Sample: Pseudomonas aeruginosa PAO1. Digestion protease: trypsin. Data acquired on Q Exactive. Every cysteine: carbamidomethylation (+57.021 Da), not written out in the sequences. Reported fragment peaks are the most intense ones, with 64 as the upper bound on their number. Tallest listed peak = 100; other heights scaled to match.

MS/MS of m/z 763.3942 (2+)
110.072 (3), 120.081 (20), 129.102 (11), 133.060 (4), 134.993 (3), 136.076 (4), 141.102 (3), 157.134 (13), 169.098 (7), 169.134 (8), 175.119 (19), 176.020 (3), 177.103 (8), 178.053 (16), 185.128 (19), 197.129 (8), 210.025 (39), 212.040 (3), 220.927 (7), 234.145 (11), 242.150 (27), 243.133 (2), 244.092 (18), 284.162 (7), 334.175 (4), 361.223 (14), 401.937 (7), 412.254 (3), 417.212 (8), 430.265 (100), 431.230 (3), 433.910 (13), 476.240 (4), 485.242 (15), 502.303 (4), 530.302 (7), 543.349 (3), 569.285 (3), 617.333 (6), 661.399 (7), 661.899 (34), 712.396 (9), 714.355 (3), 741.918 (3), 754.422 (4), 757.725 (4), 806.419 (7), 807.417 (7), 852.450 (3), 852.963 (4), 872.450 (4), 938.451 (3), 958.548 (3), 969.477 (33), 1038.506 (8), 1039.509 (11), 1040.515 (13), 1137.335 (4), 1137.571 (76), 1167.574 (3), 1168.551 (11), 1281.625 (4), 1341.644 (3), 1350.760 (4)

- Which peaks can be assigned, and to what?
  y1 +R: 175.119
y6: 714.355
y9 +PGT: 969.477
y9(2+): 485.242
y10 +A: 1040.515
y11 +P: 1137.571
y11(2+): 569.285
y13 +GF: 1341.644
b2 +AL: 185.128
b3 +G: 242.150
y9-H2O(2+): 476.240
a2: 157.134
F immonium: 120.081
Y immonium: 136.076

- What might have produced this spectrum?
  ALGFPAPGTYAAYAR [high]

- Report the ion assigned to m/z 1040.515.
  The ion observed at m/z 1040.515 is y10. It represents the last 10 residues (APGTYAAYAR), charge 1+.

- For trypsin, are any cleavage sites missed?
  No missed cleavages.

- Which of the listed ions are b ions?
  b2 and b3.